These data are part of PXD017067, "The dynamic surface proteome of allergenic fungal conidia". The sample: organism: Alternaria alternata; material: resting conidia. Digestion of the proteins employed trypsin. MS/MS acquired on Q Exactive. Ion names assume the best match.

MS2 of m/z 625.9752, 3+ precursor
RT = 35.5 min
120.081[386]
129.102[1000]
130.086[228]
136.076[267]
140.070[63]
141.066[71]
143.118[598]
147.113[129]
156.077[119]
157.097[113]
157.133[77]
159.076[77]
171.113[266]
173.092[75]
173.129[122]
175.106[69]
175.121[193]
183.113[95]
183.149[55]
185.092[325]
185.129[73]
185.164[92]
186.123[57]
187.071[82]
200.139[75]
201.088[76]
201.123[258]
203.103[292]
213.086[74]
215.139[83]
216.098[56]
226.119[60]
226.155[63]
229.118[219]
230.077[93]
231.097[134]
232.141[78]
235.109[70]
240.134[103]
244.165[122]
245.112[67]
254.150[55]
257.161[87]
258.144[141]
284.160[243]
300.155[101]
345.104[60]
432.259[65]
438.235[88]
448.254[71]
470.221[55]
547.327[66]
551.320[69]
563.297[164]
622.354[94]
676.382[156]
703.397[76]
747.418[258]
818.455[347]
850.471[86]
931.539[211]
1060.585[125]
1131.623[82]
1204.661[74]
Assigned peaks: y1 +R 175.121 | y3 +EK 432.259 | y4 +M 563.297 | y5 +L 676.382 | y6 +A 747.418 | y7 +A 818.455 | y8 +L 931.539 | y9 +E 1060.585 | y10 +A 1131.623 | b2 +AV 171.113 | b3-H2O 254.150 | a2 143.118 | a3 244.165 | internal NDD 345.104
What it could be:
  AVTENDDAELAALMEKR, 99%
Chemical formula: C77H130N22O30S | Monoisotopic mass: 1874.9044 Da | Share of listed intensity explained: 29% | Bonds covered: 10 of 16 | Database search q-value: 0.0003 | Residues the ladder does not order: A1-V2, T3-D7, E15-K16